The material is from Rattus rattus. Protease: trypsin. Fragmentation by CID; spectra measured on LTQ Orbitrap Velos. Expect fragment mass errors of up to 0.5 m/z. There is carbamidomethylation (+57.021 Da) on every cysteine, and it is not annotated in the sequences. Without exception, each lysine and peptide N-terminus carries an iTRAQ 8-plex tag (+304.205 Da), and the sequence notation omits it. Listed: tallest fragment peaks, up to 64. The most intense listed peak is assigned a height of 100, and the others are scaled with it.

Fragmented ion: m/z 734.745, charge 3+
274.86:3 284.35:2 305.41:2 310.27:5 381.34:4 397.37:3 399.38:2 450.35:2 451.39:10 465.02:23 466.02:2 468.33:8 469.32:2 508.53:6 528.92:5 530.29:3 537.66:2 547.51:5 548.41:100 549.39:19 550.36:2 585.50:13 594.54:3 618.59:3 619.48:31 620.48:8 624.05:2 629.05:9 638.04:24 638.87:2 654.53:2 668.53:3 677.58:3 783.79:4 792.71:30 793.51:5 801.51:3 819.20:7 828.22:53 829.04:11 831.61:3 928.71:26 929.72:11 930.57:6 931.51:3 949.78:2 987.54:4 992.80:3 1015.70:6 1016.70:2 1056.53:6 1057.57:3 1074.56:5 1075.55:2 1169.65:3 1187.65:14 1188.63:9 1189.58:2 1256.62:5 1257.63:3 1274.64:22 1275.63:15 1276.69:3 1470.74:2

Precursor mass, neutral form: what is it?
With 1.00728 as the proton mass, (m/z − 1.00728) × 3 = 2201.213 Da.

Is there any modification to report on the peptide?
No, there is none to report.

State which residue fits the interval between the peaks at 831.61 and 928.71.
The interval measures 97.10 and matches proline (P), residue mass 97.05.

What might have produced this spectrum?
SFDFEGSLSPVIAPK
ID confidence: confident
Other contenders: nothing close

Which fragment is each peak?
548.41 → y2
828.22 → b13(2+)
619.48 → y3
792.71 → b12(2+)
928.71 → y6
638.04 → b9(2+)
465.02 → y6(2+)
1274.64 → b9
549.39 → y2+i
1275.63 → b9+i
1187.65 → b8
585.50 → b8-H2O(2+)
929.72 → y6+i
451.39 → y1
629.05 → b9-H2O(2+)
1188.63 → b8+i
620.48 → y3+i
508.53 → y7(2+)
1056.53 → b7-H2O
1015.70 → y7
1256.62 → b9-H2O
310.27 → y3(2+)
528.92 → b7-H2O(2+)
1074.56 → b7
987.54 → b6
831.61 → y5
274.86 → y2(2+)
677.58 → b10-H2O(2+)
1169.65 → b8-H2O
594.54 → b8(2+)
801.51 → b4
1257.63 → b9-H2O+i
1057.57 → b7-H2O+i
654.53 → b3
1016.70 → y7+i
1075.55 → b7+i
1470.74 → b11

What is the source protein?
Anaphase-promoting complex subunit 1 (Anapc1, A6HQ36, Rattus norvegicus), residues 680 to 694.

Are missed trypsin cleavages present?
None were missed.

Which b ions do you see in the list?
b3, b4, b6, b7, b8, b9, b11, b12 and b13.

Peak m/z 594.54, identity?
The peak at m/z 594.54 is the ion b8(2+), which here means the first 8 residues (SFDFEGSL), charge 2+.